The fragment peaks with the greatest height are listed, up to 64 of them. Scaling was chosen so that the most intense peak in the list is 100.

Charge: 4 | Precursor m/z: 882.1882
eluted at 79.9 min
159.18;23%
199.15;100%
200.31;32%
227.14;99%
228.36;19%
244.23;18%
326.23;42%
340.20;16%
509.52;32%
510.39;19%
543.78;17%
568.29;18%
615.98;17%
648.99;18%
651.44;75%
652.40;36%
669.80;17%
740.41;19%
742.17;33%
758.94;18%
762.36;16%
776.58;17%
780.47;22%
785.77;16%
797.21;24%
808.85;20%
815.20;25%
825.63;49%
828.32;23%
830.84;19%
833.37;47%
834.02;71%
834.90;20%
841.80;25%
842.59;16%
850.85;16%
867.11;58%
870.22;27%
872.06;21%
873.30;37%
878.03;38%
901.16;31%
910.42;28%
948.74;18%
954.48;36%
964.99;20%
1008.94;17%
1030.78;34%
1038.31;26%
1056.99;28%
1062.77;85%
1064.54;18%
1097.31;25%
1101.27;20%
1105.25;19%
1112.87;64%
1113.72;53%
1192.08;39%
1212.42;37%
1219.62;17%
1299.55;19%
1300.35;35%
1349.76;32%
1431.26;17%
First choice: LLLPDLYVSESAPNGHPFAHAGGSGSWIGAN(+0.98)YAR - tentative; alternatively LLLPDLYVSESAPN(+0.98)GHPFAHAGGSGSWIGANYAR - doubtful
The peaks do not settle the modification site.
Observed mass: 3524.724 Da
Peaks accounted for, assuming the first:
159.18;23% (W immonium)
199.15;100% (a2)
200.31;32% (n/a)
227.14;99% (b2)
228.36;19% (n/a)
244.23;18% (n/a)
326.23;42% (n/a)
340.20;16% (b3)
509.52;32% (n/a)
510.39;19% (n/a)
543.78;17% (n/a)
568.29;18% (n/a)
615.98;17% (b11^2)
648.99;18% (y13^2)
651.44;75% (n/a)
652.40;36% (n/a)
669.80;17% (n/a)
740.41;19% (n/a)
742.17;33% (n/a)
758.94;18% (n/a)
762.36;16% (n/a)
776.58;17% (n/a)
780.47;22% (n/a)
785.77;16% (n/a)
797.21;24% (n/a)
808.85;20% (n/a)
815.20;25% (n/a)
825.63;49% (n/a)
828.32;23% (b7)
830.84;19% (n/a)
833.37;47% (n/a)
834.02;71% (n/a)
834.90;20% (n/a)
841.80;25% (n/a)
842.59;16% (n/a)
850.85;16% (n/a)
867.11;58% (y26^3)
870.22;27% (n/a)
872.06;21% (n/a)
873.30;37% (n/a)
878.03;38% (prec-H2O^4)
901.16;31% (n/a)
910.42;28% (y18^2)
948.74;18% (n/a)
954.48;36% (y28^3)
964.99;20% (n/a)
1008.94;17% (n/a)
1030.78;34% (y30^3)
1038.31;26% (y9)
1056.99;28% (n/a)
1062.77;85% (n/a)
1064.54;18% (y21^2)
1097.31;25% (n/a)
1101.27;20% (n/a)
1105.25;19% (n/a)
1112.87;64% (y22^2)
1113.72;53% (n/a)
1192.08;39% (y24^2)
1212.42;37% (n/a)
1219.62;17% (n/a)
1299.55;19% (n/a)
1300.35;35% (y26^2)
1349.76;32% (y27^2)
1431.26;17% (y28^2)

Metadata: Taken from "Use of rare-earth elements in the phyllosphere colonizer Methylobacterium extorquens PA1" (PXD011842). Sample source (organism): Methylorubrum extorquens PA1. Sample details: strain: PA1; material: bacterial cells; setting: in planta (Arabidopsis thaliana phyllosphere). Protein cleavage by trypsin. The mass spectrometer used was Orbitrap Fusion, with HCD as the fragmentation method. Low-resolution MS/MS; allow 0.5 m/z on fragment masses.